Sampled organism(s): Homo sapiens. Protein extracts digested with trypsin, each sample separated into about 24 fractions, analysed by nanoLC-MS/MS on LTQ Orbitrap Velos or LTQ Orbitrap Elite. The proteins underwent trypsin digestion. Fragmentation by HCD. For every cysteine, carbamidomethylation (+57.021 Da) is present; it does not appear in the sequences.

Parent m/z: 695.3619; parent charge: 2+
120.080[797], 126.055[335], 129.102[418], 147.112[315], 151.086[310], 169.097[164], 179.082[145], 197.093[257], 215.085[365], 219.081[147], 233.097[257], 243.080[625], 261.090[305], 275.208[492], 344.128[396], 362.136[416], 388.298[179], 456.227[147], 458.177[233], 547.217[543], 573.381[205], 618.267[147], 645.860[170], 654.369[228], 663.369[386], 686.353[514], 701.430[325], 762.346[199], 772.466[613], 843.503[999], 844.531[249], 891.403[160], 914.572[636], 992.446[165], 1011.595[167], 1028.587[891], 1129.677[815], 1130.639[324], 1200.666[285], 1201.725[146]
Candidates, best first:
- [Acetyl]-M[Oxidation]ATNAAAQNAIKK (confidence 99%)
Modifications: acetylation on the N-terminus and oxidation on M1 | Molecular formula: C57H100N18O20S | Calculated mass: 1388.7082 Da | Error: +0.8 ppm | Cleavages seen: 8 of 12 | From protein: Talin-1 (TLN1, Q9Y490) | Protein positions: 899-911 | Protein's organism: Homo sapiens | Precursor neutral mass: 1388.709 Da | Residues the ladder does not order: N4-A5, Q8-I11
Fragment assignments: 147.112 y1, 275.208 y2, 701.430 y6, 772.466 y7, 843.503 y8, 1028.587 y10, 1200.666 y12, 261.090 b2, 362.136 b3, 547.217 b5, 129.102 y1-18, 197.093 b2-64, 243.080 b2-18, 344.128 b3-18, 233.097 a2, 686.353 p-18(2+)